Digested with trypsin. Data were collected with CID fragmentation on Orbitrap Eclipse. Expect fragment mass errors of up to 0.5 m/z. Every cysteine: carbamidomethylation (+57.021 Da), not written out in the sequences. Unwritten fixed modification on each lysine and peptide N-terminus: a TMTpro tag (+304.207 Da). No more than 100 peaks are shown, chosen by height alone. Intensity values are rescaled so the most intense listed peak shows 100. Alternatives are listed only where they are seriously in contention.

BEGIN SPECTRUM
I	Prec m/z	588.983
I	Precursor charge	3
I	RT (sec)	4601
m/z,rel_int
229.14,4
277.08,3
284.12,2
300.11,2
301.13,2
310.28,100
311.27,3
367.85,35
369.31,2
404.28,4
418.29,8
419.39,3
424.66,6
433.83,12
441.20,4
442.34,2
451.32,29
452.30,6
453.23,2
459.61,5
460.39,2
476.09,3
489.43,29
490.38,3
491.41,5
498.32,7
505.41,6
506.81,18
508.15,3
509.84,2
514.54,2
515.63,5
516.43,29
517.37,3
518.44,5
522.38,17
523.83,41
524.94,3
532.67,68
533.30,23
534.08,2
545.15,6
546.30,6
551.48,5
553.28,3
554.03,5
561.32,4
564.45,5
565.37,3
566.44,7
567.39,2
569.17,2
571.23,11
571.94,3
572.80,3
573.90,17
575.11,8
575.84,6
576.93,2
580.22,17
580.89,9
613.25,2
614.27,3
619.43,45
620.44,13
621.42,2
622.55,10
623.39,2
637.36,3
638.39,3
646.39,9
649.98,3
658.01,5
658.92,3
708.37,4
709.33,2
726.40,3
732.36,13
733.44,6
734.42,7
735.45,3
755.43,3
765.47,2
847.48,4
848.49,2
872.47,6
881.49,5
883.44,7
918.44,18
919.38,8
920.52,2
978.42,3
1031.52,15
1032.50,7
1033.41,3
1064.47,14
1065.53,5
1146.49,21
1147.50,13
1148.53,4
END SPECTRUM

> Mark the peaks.
y1 +K = 451.32, y6 = 918.44, y8 +ID = 1146.49, y8^2+ = 573.90, b3 +ENA = 619.43, b3^2+ = 310.28, b5 +ID = 847.48, y4 or b4 = 732.36, y1 isotope = 452.30, b3 isotope = 620.44, b5 isotope = 848.49, y6 isotope = 919.38, y8 isotope = 1147.50

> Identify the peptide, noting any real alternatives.
ENAIDGEHSGK [90%]

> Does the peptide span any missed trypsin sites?
Missed cleavages: none.